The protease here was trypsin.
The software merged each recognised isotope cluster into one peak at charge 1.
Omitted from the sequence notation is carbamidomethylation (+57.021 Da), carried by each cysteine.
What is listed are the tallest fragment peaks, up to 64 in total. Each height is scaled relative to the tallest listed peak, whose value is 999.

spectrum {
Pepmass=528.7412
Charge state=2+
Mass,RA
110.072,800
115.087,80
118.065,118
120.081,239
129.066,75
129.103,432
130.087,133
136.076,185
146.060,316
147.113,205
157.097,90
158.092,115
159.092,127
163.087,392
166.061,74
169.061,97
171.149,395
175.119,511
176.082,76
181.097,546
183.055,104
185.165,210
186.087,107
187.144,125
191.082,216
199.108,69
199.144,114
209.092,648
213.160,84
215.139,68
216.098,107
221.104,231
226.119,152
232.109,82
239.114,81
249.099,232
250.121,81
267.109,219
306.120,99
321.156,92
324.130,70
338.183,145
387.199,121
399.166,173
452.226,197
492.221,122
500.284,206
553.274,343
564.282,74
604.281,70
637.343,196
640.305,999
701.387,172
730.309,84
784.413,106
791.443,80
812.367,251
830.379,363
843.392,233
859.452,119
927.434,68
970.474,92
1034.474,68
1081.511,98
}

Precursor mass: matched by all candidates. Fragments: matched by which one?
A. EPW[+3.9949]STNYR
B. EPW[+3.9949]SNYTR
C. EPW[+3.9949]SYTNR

EPW[+3.9949]STNYR, candidate A. In terms of matched b and y ions, the counts are 7 for A, 5 for B and 5 for C.

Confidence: probable, 90%
Matched peaks:
175.119: y1
338.183: y2
452.226: y3
553.274: y4
640.305: y5
830.379: y6
927.434: y7
158.092: y1-NH3
321.156: y2-NH3
812.367: y6-H2O
209.092: b2-H2O
399.166: b3-H2O
199.108: a2
136.076: immonium Y
159.092: immonium W